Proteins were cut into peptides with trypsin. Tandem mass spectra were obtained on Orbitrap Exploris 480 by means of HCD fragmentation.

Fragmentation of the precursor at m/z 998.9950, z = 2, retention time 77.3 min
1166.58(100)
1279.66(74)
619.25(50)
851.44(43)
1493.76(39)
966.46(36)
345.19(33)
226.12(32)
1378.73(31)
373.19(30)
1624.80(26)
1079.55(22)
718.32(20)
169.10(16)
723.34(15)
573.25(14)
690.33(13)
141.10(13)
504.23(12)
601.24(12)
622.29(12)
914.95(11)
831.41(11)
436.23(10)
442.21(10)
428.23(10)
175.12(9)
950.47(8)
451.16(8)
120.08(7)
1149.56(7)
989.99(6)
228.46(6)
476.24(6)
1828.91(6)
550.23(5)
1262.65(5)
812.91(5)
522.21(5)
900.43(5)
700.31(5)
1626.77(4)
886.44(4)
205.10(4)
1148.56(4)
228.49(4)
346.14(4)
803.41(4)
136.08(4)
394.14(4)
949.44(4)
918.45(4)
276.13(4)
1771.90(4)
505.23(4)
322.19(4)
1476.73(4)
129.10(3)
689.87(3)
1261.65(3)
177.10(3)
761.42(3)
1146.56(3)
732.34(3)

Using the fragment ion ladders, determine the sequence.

The precursor has m/z 998.9950 and charge 2+, which gives a neutral mass of 1995.975 Da.

Beginning at water plus a proton (19.018), read the y ions from the C-terminus:
y1 175.12: +156.10 = R
y2 322.19: +147.07 = F
y3 436.23: +114.04 = N
y ion 622.29: +186.06 = a gap, perhaps W, or A + D, or E + G
y ion 723.34: +101.05 = T
y ion 851.44: +128.10 = K
y ion 966.46: +115.02 = D
y ion 1079.55: +113.09 = L/I
y ion 1166.58: +87.03 = S
y ion 1279.66: +113.08 = L/I
y ion 1378.73: +99.07 = V
y ion 1493.76: +115.03 = D
y ion 1624.80: +131.04 = M
y ion 1828.91: +204.11 = a gap (residues unknown)
Delta (MH+ - last y): 168.07 = a gap, perhaps A + P

b series, read from the N-terminus, beginning at a proton (1.007):
b2 169.10: +168.09 = a gap, perhaps A + P
b3 226.12: +57.02 = G
b4 373.19: +147.07 = F
b5 504.23: +131.04 = M
b6 619.25: +115.02 = D
b7 718.32: +99.07 = V
b8 831.41: +113.09 = L/I
b9 918.45: +87.04 = S
b11 1146.56: +228.11 = a gap, perhaps D + L/I, or E + V, or M + P

That gives [168.09 Da]GFMDVLSLDKT[186.06 Da]NFR; these steps do not settle the rest. Mass does not tell L from I, so L stands for either.

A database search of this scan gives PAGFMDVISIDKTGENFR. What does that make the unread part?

168.09 = PA (calculated 168.090)
186.06 = GE (calculated 186.064)
The whole peptide comes to 1995.972 Da, against 1995.975 measured.

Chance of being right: 99%
What each peak is:
175.12: y1
322.19: y2
436.23: y3
622.29: y5
723.34: y6
851.44: y7
966.46: y8
1079.55: y9
1166.58: y10
1279.66: y11
1378.73: y12
689.87: y12++
1493.76: y13
1624.80: y14
812.91: y14++
886.44: y15++
1828.91: y16
914.95: y16++
950.47: y17++
169.10: b2
226.12: b3
373.19: b4
504.23: b5
619.25: b6
718.32: b7
831.41: b8
918.45: b9
1146.56: b11
949.44: y8-NH3
1148.56: y10-H2O
1149.56: y10-NH3
1261.65: y11-H2O
1262.65: y11-NH3
1476.73: y13-NH3
601.24: b6-H2O
700.31: b7-H2O
900.43: b9-H2O
141.10: a2
345.19: a4
476.24: a5
690.33: a7
803.41: a8
989.99: parent-H2O++
177.10: int. GF-CO
205.10: int. GF
276.13: int. AGF
346.14: int. MDV
394.14: int. FMD
451.16: int. GFMD
120.08: F immonium